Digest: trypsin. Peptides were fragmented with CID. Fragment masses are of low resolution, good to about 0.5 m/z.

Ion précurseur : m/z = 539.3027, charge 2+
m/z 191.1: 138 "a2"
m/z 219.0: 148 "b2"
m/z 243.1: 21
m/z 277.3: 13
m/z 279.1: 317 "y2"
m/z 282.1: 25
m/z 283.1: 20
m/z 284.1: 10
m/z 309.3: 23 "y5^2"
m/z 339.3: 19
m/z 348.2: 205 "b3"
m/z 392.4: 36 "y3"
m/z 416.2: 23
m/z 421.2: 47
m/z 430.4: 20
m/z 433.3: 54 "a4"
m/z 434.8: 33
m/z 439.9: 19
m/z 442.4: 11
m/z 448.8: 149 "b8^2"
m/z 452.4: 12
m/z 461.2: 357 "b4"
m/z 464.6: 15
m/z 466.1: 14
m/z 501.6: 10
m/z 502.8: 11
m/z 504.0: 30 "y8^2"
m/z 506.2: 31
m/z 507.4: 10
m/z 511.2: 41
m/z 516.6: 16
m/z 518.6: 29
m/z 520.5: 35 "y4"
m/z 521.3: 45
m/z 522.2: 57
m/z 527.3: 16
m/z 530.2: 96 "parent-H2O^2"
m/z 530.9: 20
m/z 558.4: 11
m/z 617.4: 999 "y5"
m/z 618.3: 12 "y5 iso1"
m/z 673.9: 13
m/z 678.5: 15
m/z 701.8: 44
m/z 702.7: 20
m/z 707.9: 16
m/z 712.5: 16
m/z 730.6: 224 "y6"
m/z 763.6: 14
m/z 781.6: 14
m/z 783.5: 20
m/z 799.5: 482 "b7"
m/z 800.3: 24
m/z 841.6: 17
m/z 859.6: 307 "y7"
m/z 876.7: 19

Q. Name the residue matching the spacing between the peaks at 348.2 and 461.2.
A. A difference of 113.0 is observed; it matches leucine or isoleucine (L/I), residue mass 113.1.

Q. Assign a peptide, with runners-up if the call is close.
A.
1) AFELPKLPY - very strong

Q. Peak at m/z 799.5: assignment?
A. The signal at m/z 799.5 corresponds to b7, namely the first 7 residues (AFELPKL), charge 1+.

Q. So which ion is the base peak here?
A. That peak, m/z 617.4, is y5: the last 5 residues (PKLPY), charge 1+.